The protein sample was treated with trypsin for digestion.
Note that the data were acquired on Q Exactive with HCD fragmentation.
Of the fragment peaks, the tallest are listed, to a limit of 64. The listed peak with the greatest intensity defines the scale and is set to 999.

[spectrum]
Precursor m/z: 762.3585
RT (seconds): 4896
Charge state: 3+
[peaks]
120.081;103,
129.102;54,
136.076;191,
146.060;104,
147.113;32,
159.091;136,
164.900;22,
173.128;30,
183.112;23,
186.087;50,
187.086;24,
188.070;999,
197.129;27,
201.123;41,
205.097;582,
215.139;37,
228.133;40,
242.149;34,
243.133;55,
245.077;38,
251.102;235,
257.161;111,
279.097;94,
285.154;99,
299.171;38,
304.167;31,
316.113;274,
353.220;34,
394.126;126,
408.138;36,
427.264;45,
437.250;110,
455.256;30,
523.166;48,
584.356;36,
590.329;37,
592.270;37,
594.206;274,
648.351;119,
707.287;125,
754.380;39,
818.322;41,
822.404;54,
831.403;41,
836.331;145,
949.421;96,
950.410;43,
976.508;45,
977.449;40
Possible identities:
1. DYDEAIEIANDTLYGLGAGVW: high, 99%
Chemical formula: C103H149N23O36 | Calculated mass: 2284.0536 Da | Precursor error: +0.0 ppm | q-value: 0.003 | Measured neutral mass: 2284.054 Da
What each peak is: 136.076 is Y immonium; 159.091 is W immonium; 186.087 is internal-AN; 187.086 is y1-H2O; 197.129 is internal-TL-H2O; 205.097 is y1; 215.139 is internal-TL; 228.133 is internal-GLG; 242.149 is internal-LGA; 243.133 is internal-IE; 245.077 is internal-DE; 251.102 is a2; 279.097 is b2; 285.154 is internal-GAGV; 299.171 is internal-IAN; 304.167 is y2; 316.113 is internal-DEA; 394.126 is b3; 408.138 is internal-YDE; 523.166 is b4; 594.206 is b5; 707.287 is b6; 818.322 is b7-H2O; 822.404 is y8; 836.331 is b7; 949.421 is b8